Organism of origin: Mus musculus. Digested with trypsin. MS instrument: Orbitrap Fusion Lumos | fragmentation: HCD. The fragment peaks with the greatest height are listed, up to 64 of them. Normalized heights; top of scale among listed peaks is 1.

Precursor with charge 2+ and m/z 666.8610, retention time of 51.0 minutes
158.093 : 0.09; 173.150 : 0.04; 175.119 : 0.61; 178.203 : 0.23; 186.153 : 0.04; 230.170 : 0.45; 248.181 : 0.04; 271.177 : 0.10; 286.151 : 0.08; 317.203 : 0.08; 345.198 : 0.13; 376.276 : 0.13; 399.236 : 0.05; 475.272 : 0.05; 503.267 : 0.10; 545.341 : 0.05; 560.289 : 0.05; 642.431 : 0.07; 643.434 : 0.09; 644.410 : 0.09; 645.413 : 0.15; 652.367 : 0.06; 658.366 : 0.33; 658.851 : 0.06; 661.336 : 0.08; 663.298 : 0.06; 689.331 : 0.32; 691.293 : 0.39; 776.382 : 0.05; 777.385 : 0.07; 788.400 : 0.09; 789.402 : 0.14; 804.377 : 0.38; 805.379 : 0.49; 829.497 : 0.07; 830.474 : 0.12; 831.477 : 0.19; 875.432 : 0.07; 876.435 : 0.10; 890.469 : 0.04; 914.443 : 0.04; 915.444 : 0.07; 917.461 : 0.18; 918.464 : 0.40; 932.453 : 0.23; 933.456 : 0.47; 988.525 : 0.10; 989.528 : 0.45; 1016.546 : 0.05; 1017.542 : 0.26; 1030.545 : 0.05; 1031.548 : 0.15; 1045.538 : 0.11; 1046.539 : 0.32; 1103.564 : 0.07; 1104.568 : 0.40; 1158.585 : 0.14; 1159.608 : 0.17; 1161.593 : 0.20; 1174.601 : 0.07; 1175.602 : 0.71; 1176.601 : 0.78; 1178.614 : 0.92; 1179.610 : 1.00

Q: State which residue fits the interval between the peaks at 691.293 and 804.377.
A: The spacing of 113.084 matches leucine or isoleucine (L/I), whose residue mass is 113.084.

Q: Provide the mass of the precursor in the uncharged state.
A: The expression (m/z − 1.00728) × 2 evaluates to 1331.707 Da.

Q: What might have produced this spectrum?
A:
  (+229.16)-DC(+57.02)GELILQR [0.99]

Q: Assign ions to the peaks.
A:
- y1-NH3, 158.093
- y1, 175.119
- whole tag, 230.170
- y2-NH3, 286.151
- a1, 317.203
- b1, 345.198
- y3-NH3, 399.236
- y5, 642.431
- a4, 663.298
- b4, 691.293
- a5, 776.382
- b5, 804.377
- b6, 917.461
- y8, 988.525
- b7, 1030.545
Probable second peptide in the scan: (+229.16)-SGEGEVSGLLR (2+), giving b3 503.267, y5 545.341, b4 560.289, y6 644.410, b5 689.331, b6 788.400, y8 830.474, b7 875.432, b8 932.453, b9 1045.538